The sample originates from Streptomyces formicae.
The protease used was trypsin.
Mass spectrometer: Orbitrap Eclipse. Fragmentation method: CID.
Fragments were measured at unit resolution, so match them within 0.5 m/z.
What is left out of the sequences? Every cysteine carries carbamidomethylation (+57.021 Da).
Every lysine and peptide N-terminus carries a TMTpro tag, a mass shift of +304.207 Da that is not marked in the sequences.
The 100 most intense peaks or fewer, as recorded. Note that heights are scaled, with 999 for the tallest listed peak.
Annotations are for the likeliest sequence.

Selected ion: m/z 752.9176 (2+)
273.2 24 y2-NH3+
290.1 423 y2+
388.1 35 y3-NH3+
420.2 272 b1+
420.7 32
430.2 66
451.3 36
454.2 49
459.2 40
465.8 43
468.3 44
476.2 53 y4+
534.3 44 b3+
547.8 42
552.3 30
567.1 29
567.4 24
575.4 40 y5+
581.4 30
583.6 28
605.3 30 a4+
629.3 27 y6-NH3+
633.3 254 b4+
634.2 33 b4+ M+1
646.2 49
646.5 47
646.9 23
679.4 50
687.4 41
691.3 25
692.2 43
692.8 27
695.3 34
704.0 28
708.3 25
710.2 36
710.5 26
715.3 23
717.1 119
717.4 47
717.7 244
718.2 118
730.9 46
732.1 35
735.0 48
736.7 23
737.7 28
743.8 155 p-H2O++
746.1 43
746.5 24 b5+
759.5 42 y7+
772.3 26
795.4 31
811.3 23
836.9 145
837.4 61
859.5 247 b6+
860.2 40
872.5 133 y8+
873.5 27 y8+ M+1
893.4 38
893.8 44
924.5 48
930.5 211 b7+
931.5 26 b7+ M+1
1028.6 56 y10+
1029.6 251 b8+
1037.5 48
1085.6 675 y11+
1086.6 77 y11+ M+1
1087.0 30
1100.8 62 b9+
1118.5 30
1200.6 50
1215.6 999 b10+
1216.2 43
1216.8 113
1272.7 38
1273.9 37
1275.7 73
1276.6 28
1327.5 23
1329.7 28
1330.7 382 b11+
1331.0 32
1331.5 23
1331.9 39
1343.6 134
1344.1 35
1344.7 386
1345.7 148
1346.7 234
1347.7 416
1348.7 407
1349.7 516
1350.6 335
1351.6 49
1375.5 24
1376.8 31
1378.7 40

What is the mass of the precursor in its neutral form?
1503.821 Da; that is (m/z − 1.00728) times 2.

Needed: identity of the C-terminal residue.
Arginine (R).

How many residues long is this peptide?
Length: 12 residues.

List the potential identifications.
DGGVIIAVADDR, probability 99%